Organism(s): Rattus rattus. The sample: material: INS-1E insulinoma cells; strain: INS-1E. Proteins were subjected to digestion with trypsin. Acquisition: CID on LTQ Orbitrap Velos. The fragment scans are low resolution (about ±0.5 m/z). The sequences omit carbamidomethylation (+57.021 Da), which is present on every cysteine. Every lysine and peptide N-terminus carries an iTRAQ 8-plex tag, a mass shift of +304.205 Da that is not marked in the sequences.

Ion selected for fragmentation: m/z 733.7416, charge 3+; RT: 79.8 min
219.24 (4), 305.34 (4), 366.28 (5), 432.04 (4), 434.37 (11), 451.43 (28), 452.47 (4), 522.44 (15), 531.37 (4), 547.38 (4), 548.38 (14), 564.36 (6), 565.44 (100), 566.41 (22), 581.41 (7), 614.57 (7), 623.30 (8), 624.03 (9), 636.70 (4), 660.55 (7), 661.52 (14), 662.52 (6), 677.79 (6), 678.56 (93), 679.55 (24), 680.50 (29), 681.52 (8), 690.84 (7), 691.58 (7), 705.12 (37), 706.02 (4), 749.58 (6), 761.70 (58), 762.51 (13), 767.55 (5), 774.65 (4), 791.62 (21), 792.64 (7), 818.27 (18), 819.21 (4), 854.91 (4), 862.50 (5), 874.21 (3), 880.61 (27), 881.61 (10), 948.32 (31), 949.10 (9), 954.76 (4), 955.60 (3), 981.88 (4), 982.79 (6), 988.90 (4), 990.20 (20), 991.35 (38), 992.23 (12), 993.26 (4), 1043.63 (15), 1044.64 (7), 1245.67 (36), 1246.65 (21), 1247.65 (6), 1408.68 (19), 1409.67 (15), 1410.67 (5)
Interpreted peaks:
mz,ion
451.43,y1
565.44,y2
678.56,y3
791.62,y4
954.76,y5
434.37,b1
581.41,b2
680.50,b3
767.55,b4
880.61,b5
1043.63,b6
522.44,b6(2+)
1245.67,b8
623.30,b8(2+)
1408.68,b9
705.12,b9(2+)
761.70,b10(2+)
818.27,b11(2+)
547.38,y2-H2O
548.38,y2-NH3
661.52,y3-NH3
774.65,y4-NH3
749.58,b4-H2O
862.50,b5-H2O
614.57,b8-H2O(2+)
452.47,y1+i
566.41,y2+i
679.55,y3+i
681.52,b3+i
792.64,y4+i
881.61,b5+i
1044.64,b6+i
1246.65,b8+i
1409.67,b9+i
Possible sequences:
#1 EFVSLYSDYILNK, 99%
Modified residues: only the fixed ones
Monoisotopic mass: 2198.2084 Da
Precursor mass error: -2.5 ppm
Explained intensity: 74%
Bond coverage: 11 of 12
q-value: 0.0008
Order not fixed by the main ion series: S7-D8